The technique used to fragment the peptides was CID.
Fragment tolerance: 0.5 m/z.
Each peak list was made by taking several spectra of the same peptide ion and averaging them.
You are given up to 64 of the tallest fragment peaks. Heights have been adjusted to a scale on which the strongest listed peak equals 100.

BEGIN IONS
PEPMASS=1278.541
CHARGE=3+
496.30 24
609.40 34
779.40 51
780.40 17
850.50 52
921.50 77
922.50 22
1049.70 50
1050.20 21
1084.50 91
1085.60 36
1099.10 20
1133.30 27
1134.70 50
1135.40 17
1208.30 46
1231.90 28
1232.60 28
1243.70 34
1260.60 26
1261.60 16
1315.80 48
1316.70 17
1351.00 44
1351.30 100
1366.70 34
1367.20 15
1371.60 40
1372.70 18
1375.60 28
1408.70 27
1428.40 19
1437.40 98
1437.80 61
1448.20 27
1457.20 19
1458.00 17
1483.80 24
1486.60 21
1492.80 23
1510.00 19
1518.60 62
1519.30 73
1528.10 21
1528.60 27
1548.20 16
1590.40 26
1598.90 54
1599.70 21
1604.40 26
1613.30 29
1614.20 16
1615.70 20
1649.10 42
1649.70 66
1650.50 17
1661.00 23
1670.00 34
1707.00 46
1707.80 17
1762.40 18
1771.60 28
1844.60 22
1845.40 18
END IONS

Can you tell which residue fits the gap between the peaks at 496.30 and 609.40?
The spacing comes out at 113.10. That corresponds to leucine or isoleucine (L/I), residue mass 113.08.

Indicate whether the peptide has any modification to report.
Yes, as follows: carbamidomethylation on C6.

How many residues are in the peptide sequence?
Peptide length = 34 residues.

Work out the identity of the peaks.
ion	m/z
y4	496.30
y5 +L	609.40
y7 +GI	779.40
y8 +A	850.50
y9 +A	921.50
y10 +Y	1084.50
y12 +TW	1371.60
y13 +D	1486.60
y14 +E	1615.70
y18++	1049.70
y19++ +V	1099.10
y20++ +A	1134.70
y21++ +F	1208.30
y22++ +A	1243.70
y24++ +GS	1315.80
y25++ +A	1351.30
y26++ +D	1408.70
y27++ +G	1437.40
y28++ +Y	1518.60
y29++ +C[+57.0215]	1598.90
y30++ +T	1649.70
y31++ +D	1707.00
y32++ +E	1771.60
b9	1133.30
b22++	1231.90
b24++ +TW	1375.60
b25++ +Y	1457.20
b26++ +A	1492.80
b27++ +A	1528.10
b29++ +GI	1613.30
b30++ +L	1670.00
b33++ +SFD	1844.60
y32-H2O++	1762.40
b24-H2O++	1366.70
b25-H2O++	1448.20
b26-H2O++	1483.80
b29-H2O++	1604.40
y7 13C	780.40
y9 13C	922.50
y10 13C	1085.60
y12 13C	1372.70

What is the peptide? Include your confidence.
YEEDTC[+57.0215]YGDAGSAFAVHDTEEDTWYAAGILSFDK
Assignment confidence: confident

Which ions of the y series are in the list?
y4, y5, y7, y8, y9, y10, y12, y13, y14, y18, y19, y20, y21, y22, y24, y25, y26, y27, y28, y29, y30, y31 and y32.

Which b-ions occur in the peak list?
b9, b22, b24, b25, b26, b27, b29, b30 and b33.

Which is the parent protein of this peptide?
Haptoglobin (Hp, P06866), residues 287 to 320.